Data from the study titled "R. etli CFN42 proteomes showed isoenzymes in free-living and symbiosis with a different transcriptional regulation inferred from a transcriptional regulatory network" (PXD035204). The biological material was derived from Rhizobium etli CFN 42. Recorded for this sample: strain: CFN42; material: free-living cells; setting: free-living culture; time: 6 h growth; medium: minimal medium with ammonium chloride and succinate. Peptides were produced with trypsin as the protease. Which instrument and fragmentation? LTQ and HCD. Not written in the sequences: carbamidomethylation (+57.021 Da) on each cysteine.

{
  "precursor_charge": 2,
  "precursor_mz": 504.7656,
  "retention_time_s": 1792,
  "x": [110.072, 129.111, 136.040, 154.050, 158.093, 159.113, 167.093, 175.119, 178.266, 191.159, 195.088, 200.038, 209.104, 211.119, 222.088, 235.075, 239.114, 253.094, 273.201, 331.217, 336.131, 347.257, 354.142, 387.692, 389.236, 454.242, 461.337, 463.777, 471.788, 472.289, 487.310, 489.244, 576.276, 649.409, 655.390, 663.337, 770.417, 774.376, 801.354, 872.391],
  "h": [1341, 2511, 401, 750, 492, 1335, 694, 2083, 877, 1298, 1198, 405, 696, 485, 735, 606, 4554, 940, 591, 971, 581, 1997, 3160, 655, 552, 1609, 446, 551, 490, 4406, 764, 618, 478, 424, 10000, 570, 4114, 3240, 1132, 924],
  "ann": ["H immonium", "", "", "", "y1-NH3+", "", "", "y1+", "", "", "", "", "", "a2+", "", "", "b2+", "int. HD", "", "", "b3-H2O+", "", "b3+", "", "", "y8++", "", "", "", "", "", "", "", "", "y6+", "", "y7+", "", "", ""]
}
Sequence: THDPQAAIR, 0.99
Elemental formula: C42H69N15O14; Calculated monoisotopic mass: 1007.5148 Da; Share of listed intensity explained: 49%; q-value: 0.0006; Precursor neutral mass: 1007.517 Da